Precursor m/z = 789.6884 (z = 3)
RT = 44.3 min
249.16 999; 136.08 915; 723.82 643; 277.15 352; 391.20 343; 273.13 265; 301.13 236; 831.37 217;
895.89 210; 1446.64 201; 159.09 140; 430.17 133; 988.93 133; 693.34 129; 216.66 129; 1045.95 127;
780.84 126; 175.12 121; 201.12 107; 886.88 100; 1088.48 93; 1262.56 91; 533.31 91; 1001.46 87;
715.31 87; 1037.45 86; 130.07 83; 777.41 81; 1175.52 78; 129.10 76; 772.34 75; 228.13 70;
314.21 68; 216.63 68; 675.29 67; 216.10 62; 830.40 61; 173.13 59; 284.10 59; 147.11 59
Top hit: YINWETNPSSSSGNHC(cam)GTLSR
Reliability: firm
Mods: carbamidomethylation on C16 | Calculated monoisotopic mass: 2366.0346 Da | Precursor error: +3.7 ppm | Bond coverage: 15 of 20 | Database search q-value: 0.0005 | Source protein: Regenerating islet-derived protein 3-gamma (Reg3g, O09049) | Location: 130-150 | Organism: Mus musculus | Neutral mass: 2366.043 Da | Specificity: one end was not made by the enzyme | Order not shown by the fragments: Y1-I2, G13-N14, G17-S20
Annotated peaks: 175.12 = y1; 533.31 = y5; 693.34 = y6; 830.40 = y7; 1001.46 = y9; 1088.48 = y10; 1175.52 = y11; 1262.56 = y12; 675.29 = y13^2+; 1446.64 = y14; 723.82 = y14^2+; 780.84 = y15^2+; 831.37 = y16^2+; 895.89 = y17^2+; 988.93 = y18^2+; 1045.95 = y19^2+; 277.15 = b2; 391.20 = b3; 715.31 = y14-17^2+; 772.34 = y15-17^2+; 886.88 = y17-18^2+; 1037.45 = y19-17^2+; 249.16 = a2; 173.13 = internal LS-28; 201.12 = internal LS; 216.10 = internal TN; 228.13 = internal IN; 273.13 = internal NW-28; 301.13 = internal NW; 430.17 = internal NWE; 136.08 = imm(Y); 159.09 = imm(W)

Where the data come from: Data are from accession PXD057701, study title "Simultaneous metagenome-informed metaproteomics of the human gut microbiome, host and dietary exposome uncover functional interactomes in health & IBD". Species listed for the study: Homo sapiens and Mus musculus. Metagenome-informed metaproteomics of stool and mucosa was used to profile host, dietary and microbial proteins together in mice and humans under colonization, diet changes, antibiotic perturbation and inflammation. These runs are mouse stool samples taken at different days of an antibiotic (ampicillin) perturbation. Proteolysis: trypsin. Dissociation method: HCD.